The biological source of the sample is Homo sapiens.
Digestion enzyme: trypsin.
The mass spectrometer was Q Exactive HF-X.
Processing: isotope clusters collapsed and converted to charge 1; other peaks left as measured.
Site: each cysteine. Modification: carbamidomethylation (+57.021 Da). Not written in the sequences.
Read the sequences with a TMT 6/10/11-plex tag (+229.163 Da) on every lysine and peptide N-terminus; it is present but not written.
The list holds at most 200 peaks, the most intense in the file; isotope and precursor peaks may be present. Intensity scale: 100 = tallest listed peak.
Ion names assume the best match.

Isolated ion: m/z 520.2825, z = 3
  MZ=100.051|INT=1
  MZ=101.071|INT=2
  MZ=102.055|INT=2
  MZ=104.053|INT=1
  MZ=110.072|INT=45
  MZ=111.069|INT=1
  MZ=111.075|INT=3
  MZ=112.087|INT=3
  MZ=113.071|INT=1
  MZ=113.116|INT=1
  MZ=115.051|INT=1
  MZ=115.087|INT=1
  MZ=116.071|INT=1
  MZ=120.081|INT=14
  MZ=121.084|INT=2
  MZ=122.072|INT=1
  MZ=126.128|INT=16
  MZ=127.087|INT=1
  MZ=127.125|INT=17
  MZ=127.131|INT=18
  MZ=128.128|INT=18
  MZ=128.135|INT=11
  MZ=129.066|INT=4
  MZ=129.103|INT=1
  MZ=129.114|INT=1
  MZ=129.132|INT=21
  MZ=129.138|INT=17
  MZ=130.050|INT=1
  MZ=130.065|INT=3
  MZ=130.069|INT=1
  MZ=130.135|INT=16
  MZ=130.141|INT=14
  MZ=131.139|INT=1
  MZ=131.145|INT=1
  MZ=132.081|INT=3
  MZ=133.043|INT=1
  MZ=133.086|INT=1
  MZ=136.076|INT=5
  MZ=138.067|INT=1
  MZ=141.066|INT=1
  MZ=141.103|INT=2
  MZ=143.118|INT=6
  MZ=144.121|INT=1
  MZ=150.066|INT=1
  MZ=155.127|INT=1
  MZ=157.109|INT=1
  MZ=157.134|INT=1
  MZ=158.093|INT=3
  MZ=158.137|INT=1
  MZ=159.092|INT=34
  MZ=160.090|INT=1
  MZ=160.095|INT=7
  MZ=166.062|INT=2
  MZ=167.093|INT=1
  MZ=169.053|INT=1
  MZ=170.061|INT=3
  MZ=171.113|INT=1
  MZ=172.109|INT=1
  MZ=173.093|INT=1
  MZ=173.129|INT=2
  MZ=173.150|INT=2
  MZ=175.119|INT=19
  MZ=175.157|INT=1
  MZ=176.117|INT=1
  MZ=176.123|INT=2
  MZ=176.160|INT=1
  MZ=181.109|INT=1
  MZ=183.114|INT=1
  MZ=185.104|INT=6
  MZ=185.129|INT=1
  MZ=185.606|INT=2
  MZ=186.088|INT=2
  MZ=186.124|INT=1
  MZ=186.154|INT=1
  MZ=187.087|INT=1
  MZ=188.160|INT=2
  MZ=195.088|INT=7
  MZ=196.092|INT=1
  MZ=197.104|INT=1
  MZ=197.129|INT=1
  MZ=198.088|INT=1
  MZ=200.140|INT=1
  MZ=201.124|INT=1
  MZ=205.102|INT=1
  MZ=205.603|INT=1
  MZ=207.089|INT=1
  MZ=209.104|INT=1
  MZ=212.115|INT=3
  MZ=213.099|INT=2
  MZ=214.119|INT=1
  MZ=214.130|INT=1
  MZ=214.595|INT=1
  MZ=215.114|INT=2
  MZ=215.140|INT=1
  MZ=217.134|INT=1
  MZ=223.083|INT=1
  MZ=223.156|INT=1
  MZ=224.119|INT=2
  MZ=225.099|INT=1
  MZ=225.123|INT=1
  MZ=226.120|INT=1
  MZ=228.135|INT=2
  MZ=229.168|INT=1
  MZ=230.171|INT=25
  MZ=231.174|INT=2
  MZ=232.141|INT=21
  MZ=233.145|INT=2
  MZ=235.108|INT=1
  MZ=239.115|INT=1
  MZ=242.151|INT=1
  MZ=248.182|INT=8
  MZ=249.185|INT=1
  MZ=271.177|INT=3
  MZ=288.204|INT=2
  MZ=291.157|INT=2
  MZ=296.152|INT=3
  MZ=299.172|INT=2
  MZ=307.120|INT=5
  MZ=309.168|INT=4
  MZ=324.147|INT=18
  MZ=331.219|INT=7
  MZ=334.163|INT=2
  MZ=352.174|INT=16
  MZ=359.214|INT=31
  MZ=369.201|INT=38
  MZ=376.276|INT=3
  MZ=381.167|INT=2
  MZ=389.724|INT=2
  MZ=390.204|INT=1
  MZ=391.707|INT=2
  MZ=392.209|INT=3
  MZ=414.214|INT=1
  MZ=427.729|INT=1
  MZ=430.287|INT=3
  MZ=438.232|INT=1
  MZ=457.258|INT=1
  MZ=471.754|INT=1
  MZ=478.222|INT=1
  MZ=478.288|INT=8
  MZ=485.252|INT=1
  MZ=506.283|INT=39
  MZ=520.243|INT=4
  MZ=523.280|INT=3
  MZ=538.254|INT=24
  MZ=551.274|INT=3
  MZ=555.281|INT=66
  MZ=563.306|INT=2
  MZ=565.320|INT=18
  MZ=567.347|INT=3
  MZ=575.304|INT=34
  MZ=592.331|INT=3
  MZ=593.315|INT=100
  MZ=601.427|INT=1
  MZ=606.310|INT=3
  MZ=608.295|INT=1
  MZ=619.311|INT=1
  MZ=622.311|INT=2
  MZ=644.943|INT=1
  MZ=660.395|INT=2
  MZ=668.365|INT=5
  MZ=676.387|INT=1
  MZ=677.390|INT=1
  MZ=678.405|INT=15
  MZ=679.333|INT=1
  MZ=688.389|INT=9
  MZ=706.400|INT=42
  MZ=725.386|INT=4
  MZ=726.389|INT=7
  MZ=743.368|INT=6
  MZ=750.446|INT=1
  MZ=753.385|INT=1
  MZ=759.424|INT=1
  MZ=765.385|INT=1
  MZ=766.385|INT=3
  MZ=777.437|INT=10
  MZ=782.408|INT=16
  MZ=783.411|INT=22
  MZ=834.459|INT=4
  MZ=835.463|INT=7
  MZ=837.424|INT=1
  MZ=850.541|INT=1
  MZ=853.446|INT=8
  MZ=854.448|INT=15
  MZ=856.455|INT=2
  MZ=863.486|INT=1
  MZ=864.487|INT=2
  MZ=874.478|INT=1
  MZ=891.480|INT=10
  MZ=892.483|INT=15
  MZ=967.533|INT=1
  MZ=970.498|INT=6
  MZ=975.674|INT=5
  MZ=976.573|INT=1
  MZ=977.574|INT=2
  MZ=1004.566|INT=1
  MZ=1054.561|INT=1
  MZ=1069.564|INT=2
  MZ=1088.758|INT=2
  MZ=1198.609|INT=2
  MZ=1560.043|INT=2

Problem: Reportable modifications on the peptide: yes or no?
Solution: No, none to report.

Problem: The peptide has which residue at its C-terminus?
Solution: R (arginine).

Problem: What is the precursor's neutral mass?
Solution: Taking the proton mass 1.00728 off the m/z and then multiplying by 3 gives 1557.826 Da.

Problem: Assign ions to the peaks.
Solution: 175.119 -> y1 | 232.141 -> y2 | 369.201 -> y3 | 185.104 -> y3(2+) | 555.281 -> y4 | 668.365 -> y5 | 725.386 -> y6 | 782.408 -> y7 | 391.707 -> y7(2+) | 853.446 -> y8 | 359.214 -> b1 | 506.283 -> b2 | 593.315 -> b3 | 706.400 -> b4 | 777.437 -> b5 | 834.459 -> b6 | 891.480 -> b7 | 1004.566 -> b8 | 157.109 -> y1-18 | 158.093 -> y1-17 | 214.130 -> y2-18 | 215.114 -> y2-17 | 352.174 -> y3-17 | 538.254 -> y4-17 | 765.385 -> y7-17 | 575.304 -> b3-18 | 688.389 -> b4-18 | 759.424 -> b5-18 | 331.219 -> a1 | 478.288 -> a2 | 565.320 -> a3 | 678.405 -> a4 | 863.486 -> a7 | 976.573 -> a8 | 101.071 -> internal AG-28 | 115.051 -> internal GG | 129.066 -> internal AG | 143.118 -> internal GI-28 | 157.134 -> internal LA-28 | 167.093 -> internal HG-28 | 171.113 -> internal GI | 173.129 -> internal SL-28 | 183.114 -> internal SL-18 | 185.129 -> internal LA | 186.088 -> internal AGG | 195.088 -> internal HG | 201.124 -> internal SL | 228.135 -> internal GGI | 235.108 -> internal FS | 242.151 -> internal LAG | 296.152 -> internal WH-28 | 299.172 -> internal LAGG | 324.147 -> internal WH | 381.167 -> internal WHG | 414.214 -> internal GGIW | 102.055 -> imm E | 110.072 -> imm H | 112.087 -> imm R-17 | 120.081 -> imm F | 129.114 -> imm R | 159.092 -> imm W | 230.171 -> cleaved tag | 126.128 -> reporter | 127.125 -> reporter | 127.131 -> reporter | 128.128 -> reporter | 128.135 -> reporter | 129.132 -> reporter | 129.138 -> reporter | 130.135 -> reporter | 130.141 -> reporter | 131.139 -> reporter | 131.145 -> reporter | 111.075 -> imm H isotope | 121.084 -> imm F isotope | 144.121 -> internal GI-28 isotope | 160.095 -> imm W isotope | 176.123 -> y1 isotope | 185.606 -> y3(2+) isotope | 196.092 -> internal HG isotope | 231.174 -> cleaved tag isotope | 233.145 -> y2 isotope

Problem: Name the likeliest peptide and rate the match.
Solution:
1. EFSLAGGIWHGR, probability 0.99

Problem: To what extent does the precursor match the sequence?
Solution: With a calculated m/z of 520.2824, the error comes to +0.1 ppm.

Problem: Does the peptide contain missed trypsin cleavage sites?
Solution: It has none.

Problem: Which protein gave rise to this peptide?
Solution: Ataxin-2-like protein (ATXN2L, Q8WWM7), residues 1048 to 1059.